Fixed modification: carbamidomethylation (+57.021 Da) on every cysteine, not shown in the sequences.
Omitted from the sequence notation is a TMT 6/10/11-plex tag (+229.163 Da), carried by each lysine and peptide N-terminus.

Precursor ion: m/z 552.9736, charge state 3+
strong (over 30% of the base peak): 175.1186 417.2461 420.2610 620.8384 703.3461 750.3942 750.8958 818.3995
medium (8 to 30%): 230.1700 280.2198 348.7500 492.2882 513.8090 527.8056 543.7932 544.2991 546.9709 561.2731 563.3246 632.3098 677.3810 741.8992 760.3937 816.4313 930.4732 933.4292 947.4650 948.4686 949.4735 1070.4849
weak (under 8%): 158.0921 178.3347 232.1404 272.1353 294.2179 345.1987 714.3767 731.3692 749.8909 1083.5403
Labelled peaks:
175.1186,y1
417.2461,y3
731.3692,y7
818.3995,y8
933.4292,y9
1070.4849,y10
294.2179,b1^2+
420.2610,b3^2+
492.2882,b5^2+
527.8056,b6^2+
563.3246,b7^2+
620.8384,b8^2+
677.3810,b9^2+
741.8992,b10^2+
158.0921,y1-NH3
546.9709,prec-H2O^3+
230.1700,intact tag
Peptide: KHDSGAADLER, confident
Mods: only the fixed ones; Calculated mass: 1655.8997 Da; Explained intensity: 58%

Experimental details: The sample analysed here came from Homo sapiens. Sample conditions: material: cultured cells. The proteins were cleaved with trypsin. The instrument was Orbitrap Fusion Lumos, and the fragmentation method was HCD.